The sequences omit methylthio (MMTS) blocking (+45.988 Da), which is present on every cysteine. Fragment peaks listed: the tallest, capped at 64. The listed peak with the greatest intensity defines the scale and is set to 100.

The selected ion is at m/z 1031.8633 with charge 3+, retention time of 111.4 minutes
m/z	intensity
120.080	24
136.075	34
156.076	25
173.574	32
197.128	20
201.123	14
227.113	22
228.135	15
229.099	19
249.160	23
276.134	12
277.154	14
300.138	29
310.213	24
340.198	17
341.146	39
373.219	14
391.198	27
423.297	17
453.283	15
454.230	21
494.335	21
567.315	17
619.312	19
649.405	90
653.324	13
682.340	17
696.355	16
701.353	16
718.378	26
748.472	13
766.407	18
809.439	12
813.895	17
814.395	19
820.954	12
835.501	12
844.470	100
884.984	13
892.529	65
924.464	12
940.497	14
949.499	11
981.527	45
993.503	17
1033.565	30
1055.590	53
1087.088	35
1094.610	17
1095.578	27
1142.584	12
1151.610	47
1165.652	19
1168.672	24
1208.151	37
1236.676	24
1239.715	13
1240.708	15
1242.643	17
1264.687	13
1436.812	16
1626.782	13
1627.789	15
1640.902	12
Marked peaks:
120.080 → imm. F
136.075 → imm. Y
156.076 → y1+
227.113 → y2+
249.160 → a2+
277.154 → b2+
300.138 → internal PMA
310.213 → internal PVL
340.198 → y3+
391.198 → b3+
423.297 → internal PVLL
453.283 → y4+
494.335 → internal PVLLA
619.312 → b5+
649.405 → y6+
701.353 → b6-NH3+
718.378 → b6+
748.472 → y7+
835.501 → y8+
892.529 → y9+
993.503 → b8+
1055.590 → y10+
1168.672 → y11+
1239.715 → y12+
1240.708 → y12+ isotope
1626.782 → b13+
1627.789 → b13+ isotope
Potential peptides:
1. LYNLDVFQYELNNPMALYGSVPVLLAH	almost certain, 99%
Calculated mass: 3092.5681 Da
Precursor error: -0.0 ppm
Intensity explained: 45%
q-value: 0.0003
Organism: Mus musculus
Neutral mass: 3092.568 Da
Stretches of unproven order: L1-Y2, L4-D5, F7-Q8, Y9-N13, P14-M15, P22-V23

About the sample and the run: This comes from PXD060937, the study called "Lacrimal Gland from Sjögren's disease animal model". Sample origin: Mus musculus. Sample conditions: material: lacrimal gland; strain: NOR/LtJ (NOD-derived); health: Sjögren's disease model (dry eye); time: 38 weeks of age; extract: urea lysate, S-Trap tryptic digest. Proteins were cut into peptides with trypsin. Recorded with HCD fragmentation (instrument: Orbitrap Fusion ETD).